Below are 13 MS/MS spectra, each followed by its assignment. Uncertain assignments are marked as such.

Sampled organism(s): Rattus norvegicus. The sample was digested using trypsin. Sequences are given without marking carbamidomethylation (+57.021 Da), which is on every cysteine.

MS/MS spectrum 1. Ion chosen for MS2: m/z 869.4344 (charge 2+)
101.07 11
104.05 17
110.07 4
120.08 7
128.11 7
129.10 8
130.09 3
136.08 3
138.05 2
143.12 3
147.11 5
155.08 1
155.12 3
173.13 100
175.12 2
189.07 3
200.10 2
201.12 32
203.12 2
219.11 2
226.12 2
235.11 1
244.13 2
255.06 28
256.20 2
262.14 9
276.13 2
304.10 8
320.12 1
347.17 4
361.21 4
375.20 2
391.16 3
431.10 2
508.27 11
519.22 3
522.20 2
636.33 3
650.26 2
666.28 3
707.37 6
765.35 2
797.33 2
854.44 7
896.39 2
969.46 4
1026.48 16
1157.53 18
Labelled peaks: -
Match: not identified

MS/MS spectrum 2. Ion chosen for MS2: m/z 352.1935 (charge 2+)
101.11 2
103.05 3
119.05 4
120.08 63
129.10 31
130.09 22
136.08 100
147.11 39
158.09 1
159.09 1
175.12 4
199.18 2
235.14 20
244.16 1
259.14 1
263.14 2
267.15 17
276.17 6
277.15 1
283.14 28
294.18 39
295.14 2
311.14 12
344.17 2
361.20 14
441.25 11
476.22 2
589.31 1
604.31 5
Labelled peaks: -
Match: unidentified

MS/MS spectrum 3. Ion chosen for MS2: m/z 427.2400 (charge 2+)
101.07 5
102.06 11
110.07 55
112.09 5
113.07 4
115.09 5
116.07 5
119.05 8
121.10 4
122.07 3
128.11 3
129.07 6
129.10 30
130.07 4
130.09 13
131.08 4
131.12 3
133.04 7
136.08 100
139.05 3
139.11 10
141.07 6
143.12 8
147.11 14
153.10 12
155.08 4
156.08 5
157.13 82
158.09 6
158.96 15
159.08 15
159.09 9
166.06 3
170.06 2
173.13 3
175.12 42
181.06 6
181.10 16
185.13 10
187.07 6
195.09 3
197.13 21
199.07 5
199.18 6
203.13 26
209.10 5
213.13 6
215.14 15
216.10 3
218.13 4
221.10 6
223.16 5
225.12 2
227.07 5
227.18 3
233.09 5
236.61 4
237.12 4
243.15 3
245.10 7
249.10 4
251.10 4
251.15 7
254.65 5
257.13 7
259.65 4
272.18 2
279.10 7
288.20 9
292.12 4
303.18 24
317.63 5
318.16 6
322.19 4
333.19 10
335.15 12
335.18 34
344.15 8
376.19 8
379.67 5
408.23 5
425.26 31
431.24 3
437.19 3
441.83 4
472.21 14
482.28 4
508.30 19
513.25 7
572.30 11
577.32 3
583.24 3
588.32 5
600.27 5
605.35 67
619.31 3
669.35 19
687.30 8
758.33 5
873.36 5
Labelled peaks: 175.12 [y1] | 288.20 [y2] | 425.26 [y3] | 572.30 [y4] | 669.35 [y5] | 335.18 [y5++] | 185.13 [b2] | 158.09 [y1-NH3] | 408.23 [y3-NH3] | 508.30 [y4-CH4SO] | 605.35 [y5-CH4SO] | 303.18 [y5-CH4SO++] | 157.13 [a2] | 110.07 [imm. H] | 112.09 [imm. R-NH3]
Match: ALPM(+15.99)HIR
Confidence: favoured

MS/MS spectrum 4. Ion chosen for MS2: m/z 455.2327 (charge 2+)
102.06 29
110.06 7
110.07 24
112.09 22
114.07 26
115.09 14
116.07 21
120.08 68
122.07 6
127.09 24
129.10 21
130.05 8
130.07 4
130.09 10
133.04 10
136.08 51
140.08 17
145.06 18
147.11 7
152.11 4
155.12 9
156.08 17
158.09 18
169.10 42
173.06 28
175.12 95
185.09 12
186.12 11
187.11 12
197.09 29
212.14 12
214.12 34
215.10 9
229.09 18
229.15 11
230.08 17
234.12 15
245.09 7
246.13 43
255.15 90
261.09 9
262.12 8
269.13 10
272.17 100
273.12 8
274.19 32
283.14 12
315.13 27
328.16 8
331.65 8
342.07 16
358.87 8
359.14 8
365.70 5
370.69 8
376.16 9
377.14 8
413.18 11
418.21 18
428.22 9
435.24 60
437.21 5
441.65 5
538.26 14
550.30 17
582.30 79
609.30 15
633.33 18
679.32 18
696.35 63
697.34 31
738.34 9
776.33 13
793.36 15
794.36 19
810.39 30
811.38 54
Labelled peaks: -
Match: unknown

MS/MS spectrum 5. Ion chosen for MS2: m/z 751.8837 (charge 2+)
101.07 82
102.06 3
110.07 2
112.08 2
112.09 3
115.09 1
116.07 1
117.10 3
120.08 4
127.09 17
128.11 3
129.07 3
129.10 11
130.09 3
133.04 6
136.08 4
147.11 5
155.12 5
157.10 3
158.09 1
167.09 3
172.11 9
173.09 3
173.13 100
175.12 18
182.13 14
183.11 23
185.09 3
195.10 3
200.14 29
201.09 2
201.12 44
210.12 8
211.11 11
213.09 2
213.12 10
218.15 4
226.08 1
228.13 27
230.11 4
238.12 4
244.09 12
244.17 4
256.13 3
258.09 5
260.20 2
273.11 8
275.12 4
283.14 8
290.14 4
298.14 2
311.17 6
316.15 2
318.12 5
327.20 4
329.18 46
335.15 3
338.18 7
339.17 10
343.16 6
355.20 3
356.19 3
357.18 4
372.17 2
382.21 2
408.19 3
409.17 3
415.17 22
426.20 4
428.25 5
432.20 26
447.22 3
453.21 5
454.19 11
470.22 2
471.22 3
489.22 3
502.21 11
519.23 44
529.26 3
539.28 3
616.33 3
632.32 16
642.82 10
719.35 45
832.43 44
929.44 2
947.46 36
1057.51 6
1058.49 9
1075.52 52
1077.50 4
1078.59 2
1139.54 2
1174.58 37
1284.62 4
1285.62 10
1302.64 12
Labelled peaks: -
Match: no reliable match

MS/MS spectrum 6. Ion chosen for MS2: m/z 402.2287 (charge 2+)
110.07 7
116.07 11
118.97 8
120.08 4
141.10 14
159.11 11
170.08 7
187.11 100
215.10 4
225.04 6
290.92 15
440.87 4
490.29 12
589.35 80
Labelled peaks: 490.29 [y4] | 589.35 [y5] | 215.10 [b2] | 187.11 [a2]
Match: (+42.01)-ATVTELK
Confidence: outside chance

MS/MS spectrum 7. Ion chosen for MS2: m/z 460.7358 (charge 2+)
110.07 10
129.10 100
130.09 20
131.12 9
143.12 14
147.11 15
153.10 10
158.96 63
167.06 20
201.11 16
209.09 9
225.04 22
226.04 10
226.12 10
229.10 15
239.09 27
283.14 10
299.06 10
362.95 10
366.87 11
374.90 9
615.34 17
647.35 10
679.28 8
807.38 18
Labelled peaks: -
Match: unidentified

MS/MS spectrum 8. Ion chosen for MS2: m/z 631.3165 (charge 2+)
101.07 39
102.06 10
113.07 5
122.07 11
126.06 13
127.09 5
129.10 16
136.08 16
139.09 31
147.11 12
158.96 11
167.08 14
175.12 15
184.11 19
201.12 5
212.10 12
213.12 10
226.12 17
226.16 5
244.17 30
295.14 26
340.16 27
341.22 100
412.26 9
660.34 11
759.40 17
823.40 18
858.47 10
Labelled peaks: -
Match: not identified

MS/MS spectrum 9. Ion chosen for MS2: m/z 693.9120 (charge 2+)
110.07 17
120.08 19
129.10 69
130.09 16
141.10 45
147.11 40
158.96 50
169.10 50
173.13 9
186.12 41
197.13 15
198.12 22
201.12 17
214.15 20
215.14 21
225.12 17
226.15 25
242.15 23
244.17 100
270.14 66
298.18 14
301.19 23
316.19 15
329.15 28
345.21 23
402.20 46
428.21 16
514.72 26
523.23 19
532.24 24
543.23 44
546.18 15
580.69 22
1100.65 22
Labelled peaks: -
Match: none found

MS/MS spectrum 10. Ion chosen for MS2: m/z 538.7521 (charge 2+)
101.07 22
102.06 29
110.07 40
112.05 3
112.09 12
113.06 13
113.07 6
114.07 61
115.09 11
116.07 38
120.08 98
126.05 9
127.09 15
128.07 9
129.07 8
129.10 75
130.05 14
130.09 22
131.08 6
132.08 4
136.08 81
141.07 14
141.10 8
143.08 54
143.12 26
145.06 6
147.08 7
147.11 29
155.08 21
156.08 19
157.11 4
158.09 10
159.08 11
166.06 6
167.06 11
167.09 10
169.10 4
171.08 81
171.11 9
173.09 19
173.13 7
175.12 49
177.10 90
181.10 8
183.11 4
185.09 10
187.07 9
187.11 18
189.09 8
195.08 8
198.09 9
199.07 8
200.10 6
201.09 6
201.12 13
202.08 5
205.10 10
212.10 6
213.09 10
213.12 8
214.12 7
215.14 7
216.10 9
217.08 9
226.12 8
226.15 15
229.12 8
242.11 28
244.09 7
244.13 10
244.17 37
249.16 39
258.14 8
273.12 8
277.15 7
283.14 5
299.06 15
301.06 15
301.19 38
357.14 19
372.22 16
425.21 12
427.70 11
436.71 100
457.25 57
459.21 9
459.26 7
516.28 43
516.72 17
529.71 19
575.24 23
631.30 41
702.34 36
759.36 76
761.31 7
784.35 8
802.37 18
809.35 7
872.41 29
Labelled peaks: -
Match: unknown

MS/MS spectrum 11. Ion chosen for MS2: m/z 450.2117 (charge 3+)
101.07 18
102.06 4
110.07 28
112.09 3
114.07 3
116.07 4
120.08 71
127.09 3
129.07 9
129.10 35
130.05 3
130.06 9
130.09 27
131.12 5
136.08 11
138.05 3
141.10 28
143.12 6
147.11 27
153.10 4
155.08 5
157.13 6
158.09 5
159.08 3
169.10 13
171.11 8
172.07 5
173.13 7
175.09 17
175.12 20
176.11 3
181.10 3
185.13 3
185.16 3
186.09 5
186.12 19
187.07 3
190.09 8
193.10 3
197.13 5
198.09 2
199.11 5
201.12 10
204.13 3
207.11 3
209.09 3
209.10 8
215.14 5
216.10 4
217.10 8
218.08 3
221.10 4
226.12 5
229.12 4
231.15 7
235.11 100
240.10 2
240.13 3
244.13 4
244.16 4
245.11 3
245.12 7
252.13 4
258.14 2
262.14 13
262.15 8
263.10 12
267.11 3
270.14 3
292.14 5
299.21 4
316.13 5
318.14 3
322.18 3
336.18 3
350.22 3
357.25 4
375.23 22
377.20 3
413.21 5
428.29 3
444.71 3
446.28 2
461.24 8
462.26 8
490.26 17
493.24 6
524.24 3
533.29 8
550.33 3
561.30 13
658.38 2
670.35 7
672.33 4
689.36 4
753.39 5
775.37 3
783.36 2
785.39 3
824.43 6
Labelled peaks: -
Match: no reliable match

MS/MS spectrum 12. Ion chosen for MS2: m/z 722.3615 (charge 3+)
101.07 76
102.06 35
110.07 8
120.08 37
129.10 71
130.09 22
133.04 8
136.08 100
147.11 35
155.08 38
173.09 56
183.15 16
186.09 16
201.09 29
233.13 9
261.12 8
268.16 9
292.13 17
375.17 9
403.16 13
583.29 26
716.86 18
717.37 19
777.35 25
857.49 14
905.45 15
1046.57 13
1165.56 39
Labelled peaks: 147.11 [y1] | 777.35 [y7] | 905.45 [y8] | 1165.56 [y10] | 583.29 [y10++] | 716.86 [y13++] | 201.09 [b2] | 129.10 [y1-H2O] | 130.09 [y1-NH3] | 173.09 [a2] | 155.08 [int(GP)] | 186.09 [int(QG)] | 233.13 [int(PY-CO)] | 261.12 [int(PY)] | 268.16 [int(LGP)] | 292.13 [int(GAY)] | 101.07 [imm. Q] | 102.06 [imm. E] | 133.04 [imm. C(cam)] | 136.08 [imm. Y] | 717.37 [y13++ 13C]
Match: AEQGAYLGPLPYKGGENCIK
Confidence: probable
Molecular formula: C96H149N25O30S; Precursor error: +0.2 ppm

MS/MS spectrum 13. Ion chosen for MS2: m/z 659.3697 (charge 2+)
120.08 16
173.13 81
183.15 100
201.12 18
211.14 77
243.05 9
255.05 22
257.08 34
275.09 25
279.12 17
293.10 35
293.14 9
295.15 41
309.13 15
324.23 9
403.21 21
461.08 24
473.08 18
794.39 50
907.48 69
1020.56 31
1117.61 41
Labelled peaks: -
Match: unidentified